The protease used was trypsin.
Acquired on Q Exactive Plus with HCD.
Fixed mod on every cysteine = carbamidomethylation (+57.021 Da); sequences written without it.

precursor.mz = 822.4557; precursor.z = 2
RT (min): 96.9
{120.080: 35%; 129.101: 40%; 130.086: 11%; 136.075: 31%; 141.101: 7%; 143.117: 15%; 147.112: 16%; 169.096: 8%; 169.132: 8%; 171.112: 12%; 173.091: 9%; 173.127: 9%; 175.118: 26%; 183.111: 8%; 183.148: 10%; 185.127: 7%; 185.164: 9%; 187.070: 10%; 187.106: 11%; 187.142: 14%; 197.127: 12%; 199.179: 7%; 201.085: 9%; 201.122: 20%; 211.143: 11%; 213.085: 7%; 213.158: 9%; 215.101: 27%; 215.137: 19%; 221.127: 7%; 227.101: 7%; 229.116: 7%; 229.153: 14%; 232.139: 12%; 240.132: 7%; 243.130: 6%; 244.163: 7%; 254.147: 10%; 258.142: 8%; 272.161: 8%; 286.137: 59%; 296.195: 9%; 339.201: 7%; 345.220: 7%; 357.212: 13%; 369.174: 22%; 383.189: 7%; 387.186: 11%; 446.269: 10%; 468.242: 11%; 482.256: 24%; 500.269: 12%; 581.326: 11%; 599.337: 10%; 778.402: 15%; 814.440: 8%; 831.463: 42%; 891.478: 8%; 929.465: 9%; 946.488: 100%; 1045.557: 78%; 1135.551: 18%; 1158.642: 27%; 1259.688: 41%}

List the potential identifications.
VDAVTLVDGNTLTIGR
Match confidence: high

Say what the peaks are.
946.49 (y9+) | 1045.56 (y10+) | 286.14 (b3+) | 831.46 (y8+) | 1259.69 (y12+) | 215.10 (b2+) | 1158.64 (y11+) | 175.12 (y1+) | 201.12 (internal VT) | 215.14 (internal TL) | 143.12 (internal AV-CO) | 187.14 (internal TL-CO) | 232.14 (y2+) | 197.13 (internal TL-H2O) | 171.11 (internal AV) | 387.19 (internal DAVT) | 187.11 (a2+) | 581.33 (b6-H2O+) | 468.24 (b5-H2O+) | 187.07 (internal DA) | 446.27 (y4+) | 254.15 (internal AVT-H2O) | 599.34 (b6+) | 929.47 (y9-NH3+) | 213.16 (internal LV) | 173.13 (internal VT-CO) | 185.16 (internal LV-CO) | 258.14 (a3+) | 183.11 (internal VT-H2O) | 272.16 (internal AVT) | 814.44 (y8-NH3+) | 345.22 (y3+)

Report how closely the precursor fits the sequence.
The calculated m/z comes out at 822.4518, for an error of +4.8 ppm.

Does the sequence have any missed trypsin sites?
Count: 0.

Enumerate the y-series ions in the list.
y1, y2, y3, y4, y8, y9, y10, y11 and y12.

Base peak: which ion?
The peak at m/z 946.488 belongs to y9+, i.e. the last 9 residues (DGNTLTIGR), charge 1+.